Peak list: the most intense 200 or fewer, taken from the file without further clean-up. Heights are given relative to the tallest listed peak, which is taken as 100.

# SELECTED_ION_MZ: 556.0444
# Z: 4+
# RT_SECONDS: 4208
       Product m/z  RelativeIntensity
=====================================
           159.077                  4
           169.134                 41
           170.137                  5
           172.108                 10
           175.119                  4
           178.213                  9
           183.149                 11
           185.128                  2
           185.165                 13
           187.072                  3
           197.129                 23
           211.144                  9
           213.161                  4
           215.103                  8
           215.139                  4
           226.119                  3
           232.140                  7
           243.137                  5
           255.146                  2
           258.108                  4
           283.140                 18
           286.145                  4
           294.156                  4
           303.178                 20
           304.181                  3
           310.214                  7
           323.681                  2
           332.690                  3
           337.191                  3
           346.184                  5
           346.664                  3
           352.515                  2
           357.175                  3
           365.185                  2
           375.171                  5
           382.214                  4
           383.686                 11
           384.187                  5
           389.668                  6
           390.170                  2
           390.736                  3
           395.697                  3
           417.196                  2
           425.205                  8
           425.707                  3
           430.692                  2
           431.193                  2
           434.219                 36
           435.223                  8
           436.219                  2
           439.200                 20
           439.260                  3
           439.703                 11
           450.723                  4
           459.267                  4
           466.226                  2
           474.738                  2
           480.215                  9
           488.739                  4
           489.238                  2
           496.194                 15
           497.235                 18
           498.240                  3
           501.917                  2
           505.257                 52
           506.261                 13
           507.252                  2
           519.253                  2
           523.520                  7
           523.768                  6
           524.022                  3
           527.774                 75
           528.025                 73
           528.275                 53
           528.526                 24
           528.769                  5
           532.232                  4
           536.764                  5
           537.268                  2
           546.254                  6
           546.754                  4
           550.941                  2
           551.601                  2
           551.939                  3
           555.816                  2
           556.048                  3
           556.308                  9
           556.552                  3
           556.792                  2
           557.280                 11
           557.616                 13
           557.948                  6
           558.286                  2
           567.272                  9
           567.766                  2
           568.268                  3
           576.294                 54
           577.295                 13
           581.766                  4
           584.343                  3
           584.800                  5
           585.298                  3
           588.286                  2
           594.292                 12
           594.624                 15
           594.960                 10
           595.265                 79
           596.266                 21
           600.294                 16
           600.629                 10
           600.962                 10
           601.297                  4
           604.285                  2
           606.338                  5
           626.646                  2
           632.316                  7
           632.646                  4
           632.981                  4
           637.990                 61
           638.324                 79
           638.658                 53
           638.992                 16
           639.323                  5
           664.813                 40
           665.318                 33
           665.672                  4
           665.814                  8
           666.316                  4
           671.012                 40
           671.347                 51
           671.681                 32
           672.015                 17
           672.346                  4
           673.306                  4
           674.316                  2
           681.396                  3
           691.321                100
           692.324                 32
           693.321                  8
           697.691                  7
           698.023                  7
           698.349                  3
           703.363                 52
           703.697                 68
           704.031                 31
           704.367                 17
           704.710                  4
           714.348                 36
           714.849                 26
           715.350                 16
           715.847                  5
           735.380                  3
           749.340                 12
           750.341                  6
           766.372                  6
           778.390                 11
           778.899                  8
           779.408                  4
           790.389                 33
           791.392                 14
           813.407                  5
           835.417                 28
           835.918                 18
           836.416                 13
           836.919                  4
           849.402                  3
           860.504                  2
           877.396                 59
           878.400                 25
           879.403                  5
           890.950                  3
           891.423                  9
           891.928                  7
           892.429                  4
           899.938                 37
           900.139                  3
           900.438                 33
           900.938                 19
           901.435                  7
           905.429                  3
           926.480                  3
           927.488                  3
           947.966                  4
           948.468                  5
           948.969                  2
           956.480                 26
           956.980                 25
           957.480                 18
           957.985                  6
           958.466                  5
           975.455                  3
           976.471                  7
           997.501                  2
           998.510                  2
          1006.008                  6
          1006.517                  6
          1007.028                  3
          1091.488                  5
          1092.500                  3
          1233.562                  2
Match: LPVIENKVC(cam)NRYEFLNGR
Confidence in the match: confident, 99%
Alternative assignments: none in contention
Calculated monoisotopic mass: 2220.1474 Da
Backbone bonds with an ion: 16 of 17
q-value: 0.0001
Source protein: Plasminogen (PLG, A0A5F7ZJ53)
Residues: 721-738
Observed mass: 2220.148 Da
Residues the ladder does not order: R11-Y12
Peak annotations: y1 = 175.12 | a2 = 183.15 | b2 = 211.14 | y2 = 232.14 | b3 = 310.21 | y3 = 346.18 | internal IEN = 357.18 | y4 = 459.27 | y8++ = 527.77 | y8++ iso1 = 528.28 | prec++++ = 556.05 | y9++ = 584.80 | y9++ iso1 = 585.30 | y14+++ = 600.29 | y14+++ iso1 = 600.63 | y14+++ iso2 = 600.96 | y14+++ iso3 = 601.30 | y5 = 606.34 | y15+++ = 637.99 | y15+++ iso1 = 638.32 | y15+++ iso2 = 638.66 | y15+++ iso3 = 638.99 | y10++ = 664.81 | y10++ iso1 = 665.32 | y10++ iso2 = 665.81 | y10++ iso3 = 666.32 | y16+++ = 671.01 | y16+++ iso1 = 671.35 | y16+++ iso2 = 671.68 | y16+++ iso3 = 672.02 | internal PVIENK = 681.40 | y17+++ = 703.36 | y17+++ iso1 = 703.70 | y17+++ iso2 = 704.03 | y17+++ iso3 = 704.37 | y11++ = 714.35 | y11++ iso1 = 714.85 | y11++ iso2 = 715.35 | y11++ iso3 = 715.85 | y6 = 735.38 | y12++ = 778.39 | y13++ = 835.42 | y13++ iso1 = 835.92 | y13++ iso2 = 836.42 | y13++ iso3 = 836.92 | y14-NH3++ = 891.42 | y14-NH3++ iso1 = 891.93 | y14-NH3++ iso2 = 892.43 | y14++ = 899.94 | y14++ iso1 = 900.44 | y14++ iso2 = 900.94 | y14++ iso3 = 901.44 | y15-NH3++ = 947.97 | y15-NH3++ iso1 = 948.47 | y15-NH3++ iso2 = 948.97 | y15++ = 956.48 | y15++ iso1 = 956.98 | y15++ iso2 = 957.48 | y15++ iso3 = 957.99 | y16-NH3++ = 997.50 | y16++ = 1006.01 | y16++ iso1 = 1006.52
Likely interfering peptide: DWHGVPGQVDAAMAGR, charge 3, m/z 556.26; its peaks: y3 = 303.18 | y4 = 434.22 | b4 = 496.19 | y5 = 505.26 | y6 = 576.29 | b5 = 595.27 | y7 = 691.32 | b7 = 749.34 | y8 = 790.39 | b8 = 877.40 | b9 = 976.47 | b10 = 1091.49 | b12 = 1233.56

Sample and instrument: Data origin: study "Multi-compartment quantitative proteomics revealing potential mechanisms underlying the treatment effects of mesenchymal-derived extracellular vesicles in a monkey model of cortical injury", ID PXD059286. Source organism: Macaca mulatta. Recorded for this sample: material: depleted plasma; health: cortical injury of primary motor cortex; time: 14 days after injury (before second infusion). Proteins were digested with trypsin. Fragmentation by HCD; spectra measured on Orbitrap Fusion Lumos.